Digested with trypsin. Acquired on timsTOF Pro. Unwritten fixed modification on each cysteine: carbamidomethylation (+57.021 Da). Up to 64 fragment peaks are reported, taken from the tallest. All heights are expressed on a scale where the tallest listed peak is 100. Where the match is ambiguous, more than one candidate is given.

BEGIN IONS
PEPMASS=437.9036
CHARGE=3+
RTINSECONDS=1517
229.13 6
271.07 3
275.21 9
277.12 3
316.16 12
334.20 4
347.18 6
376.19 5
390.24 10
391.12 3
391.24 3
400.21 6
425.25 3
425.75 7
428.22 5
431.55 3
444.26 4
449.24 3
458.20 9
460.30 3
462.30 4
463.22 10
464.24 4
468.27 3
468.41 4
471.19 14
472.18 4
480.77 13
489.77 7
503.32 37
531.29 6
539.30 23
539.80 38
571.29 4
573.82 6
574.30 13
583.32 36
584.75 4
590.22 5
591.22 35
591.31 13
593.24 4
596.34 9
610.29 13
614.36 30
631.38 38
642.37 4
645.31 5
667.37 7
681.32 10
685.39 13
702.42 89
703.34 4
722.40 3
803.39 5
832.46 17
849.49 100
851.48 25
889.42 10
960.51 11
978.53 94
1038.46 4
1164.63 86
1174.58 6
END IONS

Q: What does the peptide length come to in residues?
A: Peptide length = 11 residues.

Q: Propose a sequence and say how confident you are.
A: FSVEFAQLDKK, 0.99

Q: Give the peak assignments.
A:
m/z 275.21: y2 +KK
m/z 390.24: y3 +D
m/z 503.32: y4 +L
m/z 631.38: y5 +Q
m/z 702.42: y6 +A
m/z 849.49: y7 +F
m/z 425.25: y7^2
m/z 978.53: y8 +E
m/z 489.77: y8^2
m/z 539.30: y9^2 +V
m/z 1164.63: y10 +S
m/z 463.22: b4
m/z 610.29: b5 +F
m/z 614.36: y5-NH3
m/z 685.39: y6-NH3
m/z 832.46: y7-NH3
m/z 960.51: y8-H2O
m/z 480.77: y8-H2O^2
m/z 573.82: y10-H2O^2
m/z 316.16: b3-H2O
m/z 574.30: b10-H2O^2
m/z 277.12: int(EF)
m/z 376.19: int(VEF)
m/z 428.22: int(AQLD)

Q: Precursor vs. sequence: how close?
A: m/z calculated: 437.9030. Resulting error: +1.5 ppm.

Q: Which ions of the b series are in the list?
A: b4 and b5.

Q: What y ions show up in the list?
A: y2, y3, y4, y5, y6, y7, y8, y9 and y10.